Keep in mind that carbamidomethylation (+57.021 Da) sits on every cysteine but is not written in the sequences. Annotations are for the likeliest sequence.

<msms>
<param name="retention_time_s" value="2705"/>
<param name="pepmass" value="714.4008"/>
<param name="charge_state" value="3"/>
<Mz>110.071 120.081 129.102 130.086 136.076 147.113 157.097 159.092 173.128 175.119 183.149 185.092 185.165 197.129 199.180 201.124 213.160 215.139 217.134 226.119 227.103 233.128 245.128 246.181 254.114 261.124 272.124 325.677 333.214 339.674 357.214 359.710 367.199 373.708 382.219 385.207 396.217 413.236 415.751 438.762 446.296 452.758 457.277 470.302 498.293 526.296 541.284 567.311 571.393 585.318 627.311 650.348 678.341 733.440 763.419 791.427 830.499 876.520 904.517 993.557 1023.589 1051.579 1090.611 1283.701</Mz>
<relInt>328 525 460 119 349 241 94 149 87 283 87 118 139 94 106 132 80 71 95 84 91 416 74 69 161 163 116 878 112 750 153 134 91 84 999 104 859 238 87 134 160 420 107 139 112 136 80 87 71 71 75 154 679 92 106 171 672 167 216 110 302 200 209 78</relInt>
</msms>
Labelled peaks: 147.113 -> y1+ +K, 246.181 -> y2+ +V, 333.214 -> y3+ +S, 446.296 -> y4+ +L, 733.440 -> y7+ +SSI, 830.499 -> y8+ +P, 415.751 -> y8++, 993.557 -> y9+ +Y, 1090.611 -> y10+ +P, 541.284 -> b5+, 678.341 -> b6+ +H, 339.674 -> b6++, 791.427 -> b7+ +L, 396.217 -> b7++, 904.517 -> b8+ +L, 452.758 -> b8++, 1051.579 -> b9+ +F, 526.296 -> b9++, 129.102 -> y1-H2O+, 130.086 -> y1-NH3+, 215.139 -> y4-NH3++, 650.348 -> a6+, 876.520 -> a8+, 1023.589 -> a9+, 157.097 -> PS-CO internal, 173.128 -> SI-CO internal, 185.092 -> PS internal, 201.124 -> SI internal, 217.134 -> FP-CO internal, 233.128 -> PY-CO internal, 245.128 -> FP internal, 254.114 -> PSS-H2O internal, 261.124 -> PY internal, 272.124 -> PSS internal, 385.207 -> PSSI internal, 498.293 -> PSSIL internal, 110.071 -> immonium H, 120.081 -> immonium F, 136.076 -> immonium Y
Sequence: AGQRQHLLFPYPSSILSVK [almost certain]
Elemental formula: C99H157N27O26
Calculated mass: 2140.1793 Da
Precursor mass error: +0.6 ppm
Cleavages seen: 12 of 18
Observed mass: 2140.181 Da
Order taken from the database: A1-Q5, S13-I15

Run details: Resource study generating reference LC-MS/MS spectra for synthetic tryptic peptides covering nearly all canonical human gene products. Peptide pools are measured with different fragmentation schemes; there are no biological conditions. The sample: run type: standard. The data were collected using HCD fragmentation. Source: synthetic peptides.